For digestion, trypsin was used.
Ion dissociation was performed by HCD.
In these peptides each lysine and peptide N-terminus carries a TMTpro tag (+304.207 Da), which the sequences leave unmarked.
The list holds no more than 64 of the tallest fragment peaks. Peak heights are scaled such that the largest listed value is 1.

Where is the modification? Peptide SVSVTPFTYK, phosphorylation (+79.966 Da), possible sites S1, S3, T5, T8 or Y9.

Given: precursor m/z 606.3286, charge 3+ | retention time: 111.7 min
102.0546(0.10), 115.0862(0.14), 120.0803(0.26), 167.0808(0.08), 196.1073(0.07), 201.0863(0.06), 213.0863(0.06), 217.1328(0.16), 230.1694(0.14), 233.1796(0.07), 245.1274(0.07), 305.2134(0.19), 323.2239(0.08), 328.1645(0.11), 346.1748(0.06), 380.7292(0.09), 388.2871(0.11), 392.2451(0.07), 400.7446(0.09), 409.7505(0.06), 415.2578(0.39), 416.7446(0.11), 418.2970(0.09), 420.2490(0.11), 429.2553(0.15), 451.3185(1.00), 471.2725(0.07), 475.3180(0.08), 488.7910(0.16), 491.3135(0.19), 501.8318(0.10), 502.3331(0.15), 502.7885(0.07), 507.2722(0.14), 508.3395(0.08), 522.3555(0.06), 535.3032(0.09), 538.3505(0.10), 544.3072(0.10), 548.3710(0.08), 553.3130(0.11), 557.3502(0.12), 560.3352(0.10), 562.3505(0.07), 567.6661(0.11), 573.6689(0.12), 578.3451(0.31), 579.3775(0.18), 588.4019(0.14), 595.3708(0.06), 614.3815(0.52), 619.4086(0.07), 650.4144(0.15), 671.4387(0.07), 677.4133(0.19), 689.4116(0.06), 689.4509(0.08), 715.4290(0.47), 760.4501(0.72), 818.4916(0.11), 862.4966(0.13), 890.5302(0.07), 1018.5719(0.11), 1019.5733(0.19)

For b3 at 578.3451 and b4 at 677.4133, T5 gives a match and placement on S3 gives none. Ion(s) y3 at 715.4290 and y4 at 862.4966: match for T5, no match for T8. Fits T5, not S1: b2 at 491.3135, b3 at 578.3451 and b4 at 677.4133. T5 is the modified position, so the peptide reads SVSVT[+79.9663]PFTYK.

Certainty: 99%
Interpreted peaks: {"imm. F": 120.0803, "int PF-CO": 217.1328, "int PF": 245.1274, "intact tag": 305.2134, "int PFT-H2O": 328.1645, "int PFT": 346.1748, "b1": 392.2451, "y1": 451.3185, "y5-H2O++": 471.2725, "b2": 491.3135, "b3-H2O": 560.3352, "precursor-H3PO4+++": 573.6689, "b3": 578.3451, "y2": 614.3815, "b4": 677.4133, "y3": 715.4290, "b5-H3PO4": 760.4501, "y4": 862.4966}